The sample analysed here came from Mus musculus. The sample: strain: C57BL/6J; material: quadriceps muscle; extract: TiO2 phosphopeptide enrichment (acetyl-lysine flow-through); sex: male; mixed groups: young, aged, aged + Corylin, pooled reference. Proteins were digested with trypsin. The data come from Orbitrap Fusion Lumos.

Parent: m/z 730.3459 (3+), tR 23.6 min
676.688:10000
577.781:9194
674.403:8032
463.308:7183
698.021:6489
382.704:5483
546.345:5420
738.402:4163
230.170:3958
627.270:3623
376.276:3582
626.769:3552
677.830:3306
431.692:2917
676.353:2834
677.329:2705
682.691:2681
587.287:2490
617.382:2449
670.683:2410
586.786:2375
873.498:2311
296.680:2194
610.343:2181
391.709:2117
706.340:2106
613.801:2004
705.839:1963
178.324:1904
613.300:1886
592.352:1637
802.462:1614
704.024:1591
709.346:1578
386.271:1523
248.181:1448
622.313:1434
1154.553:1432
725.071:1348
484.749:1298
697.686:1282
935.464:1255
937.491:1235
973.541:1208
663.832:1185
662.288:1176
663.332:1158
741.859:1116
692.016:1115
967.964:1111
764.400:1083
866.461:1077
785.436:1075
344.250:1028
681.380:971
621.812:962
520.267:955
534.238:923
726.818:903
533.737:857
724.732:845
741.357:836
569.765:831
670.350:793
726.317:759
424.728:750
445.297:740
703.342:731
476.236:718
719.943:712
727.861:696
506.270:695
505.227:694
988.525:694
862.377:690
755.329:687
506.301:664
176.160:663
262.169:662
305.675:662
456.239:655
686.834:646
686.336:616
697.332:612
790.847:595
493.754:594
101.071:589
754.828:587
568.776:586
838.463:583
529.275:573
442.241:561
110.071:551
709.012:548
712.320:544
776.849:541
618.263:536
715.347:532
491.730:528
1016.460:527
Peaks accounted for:
- 376.276: y1 +K[+229.1629]
- 463.308: y2 +S
- 610.343: y3 +M[+15.9949]
- 305.675: y3^2
- 681.380: y4 +A
- 738.402: y5 +G
- 866.461: y6 +Q
- 937.491: y7 +A
- 386.271: b1 +[+229.1629]-R
- 262.169: b2^2 +H
- 862.377: b5 +S[+79.9663]GD
- 431.692: b5^2
- 505.227: b6^2 +F
- 533.737: b7^2 +G
- 626.769: b9^2 +AD
- 662.288: b10^2 +A
- 726.317: b11^2 +Q
- 754.828: b12^2 +G
- 445.297: y2-H2O
- 546.345: y3-CH4SO
- 617.382: y4-CH4SO
- 674.403: y5-CH4SO
- 802.462: y6-CH4SO
- 424.728: y6-H2O^2
- 873.498: y7-CH4SO
- 988.525: y8-CH4SO
- 506.301: b2-NH3
- 592.352: b3-H3PO4
- 296.680: b3-H3PO4^2
- 764.400: b5-H3PO4
- 382.704: b5-H3PO4^2
- 456.239: b6-H3PO4^2
- 484.749: b7-H3PO4^2
- 520.267: b8-H3PO4^2
- 1154.553: b9-H3PO4
- 577.781: b9-H3PO4^2
- 613.300: b10-H3PO4^2
- 677.329: b11-H3PO4^2
- 705.839: b12-H3PO4^2
- 741.357: b13-H3PO4^2
- 697.686: parent-H3PO4^3
- 709.012: parent-CH4SO^3
- 101.071: imm(Q)
- 110.071: imm(H)
- 230.170: whole tag
- 534.238: b7^2+i
- 613.801: b10-H3PO4^2+i
- 627.270: b9^2+i
- 677.830: b11-H3PO4^2+i
- 706.340: b12-H3PO4^2+i
- 726.818: b11^2+i
- 741.859: b13-H3PO4^2+i
- 755.329: b12^2+i
Shortlist:
  [+229.1629]-RHS[+79.9663]GDFGADAQGAM[+15.9949]SK[+229.1629] | 99%
Mods: a TMT 6/10/11-plex tag on the N-terminus, phosphorylation on S3, oxidation on M14 and a TMT 6/10/11-plex tag on K16
Elemental formula: C82[13C]8H144N25[15N]2O32PS
Monoisotopic mass: 2188.0138 Da
Protein match: Myoglobin (Mb, P04247)
Location: 119-134
Species: Mus musculus